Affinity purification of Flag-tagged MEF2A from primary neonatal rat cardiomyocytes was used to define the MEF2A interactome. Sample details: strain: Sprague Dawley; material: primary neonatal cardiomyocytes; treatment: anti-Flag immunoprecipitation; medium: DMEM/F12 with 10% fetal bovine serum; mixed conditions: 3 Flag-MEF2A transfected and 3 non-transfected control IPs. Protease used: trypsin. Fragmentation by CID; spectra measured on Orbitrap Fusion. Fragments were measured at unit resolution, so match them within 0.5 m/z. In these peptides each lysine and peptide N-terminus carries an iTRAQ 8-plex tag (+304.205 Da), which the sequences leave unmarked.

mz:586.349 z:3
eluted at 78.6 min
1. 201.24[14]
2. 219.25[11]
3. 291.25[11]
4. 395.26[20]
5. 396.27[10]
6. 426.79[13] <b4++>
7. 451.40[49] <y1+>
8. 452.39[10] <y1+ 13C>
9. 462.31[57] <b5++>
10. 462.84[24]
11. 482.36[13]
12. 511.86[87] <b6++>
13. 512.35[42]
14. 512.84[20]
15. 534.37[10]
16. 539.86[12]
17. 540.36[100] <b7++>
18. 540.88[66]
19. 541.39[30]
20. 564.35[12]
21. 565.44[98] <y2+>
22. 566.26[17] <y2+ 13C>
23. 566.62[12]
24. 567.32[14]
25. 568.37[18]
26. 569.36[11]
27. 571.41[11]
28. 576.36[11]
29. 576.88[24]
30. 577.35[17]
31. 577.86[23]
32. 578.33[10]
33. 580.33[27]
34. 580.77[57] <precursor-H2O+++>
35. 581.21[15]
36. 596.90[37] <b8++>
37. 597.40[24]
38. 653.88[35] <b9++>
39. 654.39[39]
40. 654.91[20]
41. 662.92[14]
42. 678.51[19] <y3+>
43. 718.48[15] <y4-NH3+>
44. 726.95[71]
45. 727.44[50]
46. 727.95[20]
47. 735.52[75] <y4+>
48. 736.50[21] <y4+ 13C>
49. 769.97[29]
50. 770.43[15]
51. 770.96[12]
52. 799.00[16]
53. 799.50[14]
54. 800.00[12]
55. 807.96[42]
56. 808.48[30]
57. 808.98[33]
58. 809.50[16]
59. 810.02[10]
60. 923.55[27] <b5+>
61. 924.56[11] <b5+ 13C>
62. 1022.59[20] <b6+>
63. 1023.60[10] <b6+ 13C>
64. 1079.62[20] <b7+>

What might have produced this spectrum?
  RYPMAVGLNK, probability 0.99

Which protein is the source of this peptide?
Large ribosomal subunit protein eL36 (Rpl36, P39032), residues 4 to 13 (shared; other genes: 4).

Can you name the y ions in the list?
y1, y2, y3 and y4.

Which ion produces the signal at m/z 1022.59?
The ion b6+ gives the peak at m/z 1022.59; it corresponds to the first 6 residues (RYPMAV), charge 1+.

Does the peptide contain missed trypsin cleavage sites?
1 found, after R1.